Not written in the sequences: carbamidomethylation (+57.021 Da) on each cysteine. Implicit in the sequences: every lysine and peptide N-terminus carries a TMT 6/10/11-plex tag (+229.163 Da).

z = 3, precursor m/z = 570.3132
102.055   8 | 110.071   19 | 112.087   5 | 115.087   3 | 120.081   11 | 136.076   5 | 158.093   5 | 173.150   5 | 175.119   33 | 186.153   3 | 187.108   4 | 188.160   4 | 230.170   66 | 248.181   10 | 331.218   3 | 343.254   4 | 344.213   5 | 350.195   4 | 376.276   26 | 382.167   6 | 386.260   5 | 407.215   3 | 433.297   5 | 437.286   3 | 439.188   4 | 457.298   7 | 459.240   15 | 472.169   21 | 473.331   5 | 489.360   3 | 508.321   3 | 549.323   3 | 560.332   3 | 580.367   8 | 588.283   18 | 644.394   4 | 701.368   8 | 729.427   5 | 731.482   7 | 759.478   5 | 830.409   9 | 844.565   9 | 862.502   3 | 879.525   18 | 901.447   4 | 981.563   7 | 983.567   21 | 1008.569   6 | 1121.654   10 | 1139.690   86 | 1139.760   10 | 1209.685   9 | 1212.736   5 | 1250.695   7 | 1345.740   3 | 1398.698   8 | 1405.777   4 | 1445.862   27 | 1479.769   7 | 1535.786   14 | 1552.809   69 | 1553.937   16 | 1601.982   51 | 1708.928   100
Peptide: NDELEAFKER
Assignment confidence: 0.99
Could also be: nothing close
Modified residues: only the fixed ones; Molecular formula: C69[13C]8H123N17[15N]2O24; Intensity explained: 39%; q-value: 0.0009; Protein's organism: Homo sapiens; Specificity: one end was not made by the enzyme; Order not shown by the fragments: F7-K8
Assigned peaks:
102.055   8 [imm(E)] | 110.071   19 [n/a] | 112.087   5 [imm(R-17)] | 115.087   3 [n/a] | 120.081   11 [imm(F)] | 136.076   5 [n/a] | 158.093   5 [y1-17] | 173.150   5 [n/a] | 175.119   33 [y1] | 186.153   3 [n/a] | 187.108   4 [n/a] | 188.160   4 [n/a] | 230.170   66 [intact tag] | 248.181   10 [n/a] | 331.218   3 [n/a] | 343.254   4 [n/a] | 344.213   5 [b1] | 350.195   4 [n/a] | 376.276   26 [n/a] | 382.167   6 [n/a] | 386.260   5 [n/a] | 407.215   3 [n/a] | 433.297   5 [n/a] | 437.286   3 [n/a] | 439.188   4 [n/a] | 457.298   7 [n/a] | 459.240   15 [b2] | 472.169   21 [n/a] | 473.331   5 [n/a] | 489.360   3 [n/a] | 508.321   3 [n/a] | 549.323   3 [n/a] | 560.332   3 [n/a] | 580.367   8 [n/a] | 588.283   18 [b3] | 644.394   4 [y3-17] | 701.368   8 [b4] | 729.427   5 [n/a] | 731.482   7 [n/a] | 759.478   5 [n/a] | 830.409   9 [b5] | 844.565   9 [n/a] | 862.502   3 [y5-17] | 879.525   18 [y5] | 901.447   4 [b6] | 981.563   7 [n/a] | 983.567   21 [n/a] | 1008.569   6 [y6] | 1121.654   10 [y7] | 1139.690   86 [n/a] | 1139.760   10 [n/a] | 1209.685   9 [n/a] | 1212.736   5 [n/a] | 1250.695   7 [y8] | 1345.740   3 [n/a] | 1398.698   8 [n/a] | 1405.777   4 [b8] | 1445.862   27 [n/a] | 1479.769   7 [n/a] | 1535.786   14 [n/a] | 1552.809   69 [n/a] | 1553.937   16 [n/a] | 1601.982   51 [n/a] | 1708.928   100 [parent]

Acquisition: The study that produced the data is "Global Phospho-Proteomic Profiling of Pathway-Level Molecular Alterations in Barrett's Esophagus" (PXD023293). This sample is of Homo sapiens origin. Conditions of this sample: material: esophageal biopsy; multiplexed: Barrett's esophagus, paired adjacent normal and non-Barrett's control biopsies. Enzyme used for proteolysis: trypsin. Instrument | Q Exactive HF-X. Where isotope peaks gave a fragment's charge, it was converted to its singly charged m/z.